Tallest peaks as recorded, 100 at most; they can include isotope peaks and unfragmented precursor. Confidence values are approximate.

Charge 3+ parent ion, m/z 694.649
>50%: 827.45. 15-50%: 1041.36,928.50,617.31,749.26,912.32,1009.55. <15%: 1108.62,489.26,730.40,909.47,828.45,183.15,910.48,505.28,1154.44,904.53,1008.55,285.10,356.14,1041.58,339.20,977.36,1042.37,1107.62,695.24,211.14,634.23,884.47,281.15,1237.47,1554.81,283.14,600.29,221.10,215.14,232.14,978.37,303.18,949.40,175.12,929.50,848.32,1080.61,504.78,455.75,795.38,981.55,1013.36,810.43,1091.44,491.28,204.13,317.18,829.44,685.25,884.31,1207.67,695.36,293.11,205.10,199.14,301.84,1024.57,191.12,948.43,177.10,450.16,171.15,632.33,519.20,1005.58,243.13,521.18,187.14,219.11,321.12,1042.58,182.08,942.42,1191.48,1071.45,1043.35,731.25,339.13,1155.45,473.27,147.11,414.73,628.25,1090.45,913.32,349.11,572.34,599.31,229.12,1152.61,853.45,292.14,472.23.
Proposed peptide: M[Oxidation]HAYDDYELTPLQWAGR
P(correct): 0.99
Chemical formula: C93H132N24O29S
Theoretical neutral mass: 2080.9313 Da
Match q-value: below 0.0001
Source protein: Ankyrin repeat protein (SMACR_02288, A0A8S8ZLB1)
Measured neutral mass: 2080.925 Da
Assignments:
ion	m/z
y1	175.12
y2	232.14
y3	303.18
y4	489.26
y5	617.31
y6	730.40
y7	827.45
y8	928.50
y9	1041.58
b2	285.10
b3	356.14
b4	519.20
b5	634.23
b6	749.26
b7	912.32
b8	1041.36
b8²⁺	521.18
b9	1154.44
b10²⁺	628.25
y4-NH3	472.23
y5-NH3	600.29
y7-NH3	810.43
y8-H2O²⁺	455.75
y10-H2O	1152.61
b2-CH4SO	221.10
b3-CH4SO	292.14
b6-CH4SO	685.25
b7-CH4SO	848.32
b8-CH4SO	977.36
b9-CH4SO	1090.45
b10-H2O	1237.47
internal PL-CO	183.15
internal LT-CO	187.14
internal PL	211.14
internal LT	215.14
internal EL	243.13
internal YE	293.11
internal PLQ	339.20
y7+i	828.45
b7+i	913.32
y8+i	929.50
b8+i	1042.37
y9+i	1042.58
b9+i	1155.45

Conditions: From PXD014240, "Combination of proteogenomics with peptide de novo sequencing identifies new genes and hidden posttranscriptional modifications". Species sampled: Sordaria macrospora. Sample conditions: strain: R19027 (wild type); genotype: wild type; genome: PRJNA391581; material: mycelium; time: 7 days; medium: BMM liquid medium; method: trypsin digestion, pH 8. The digesting enzyme was trypsin.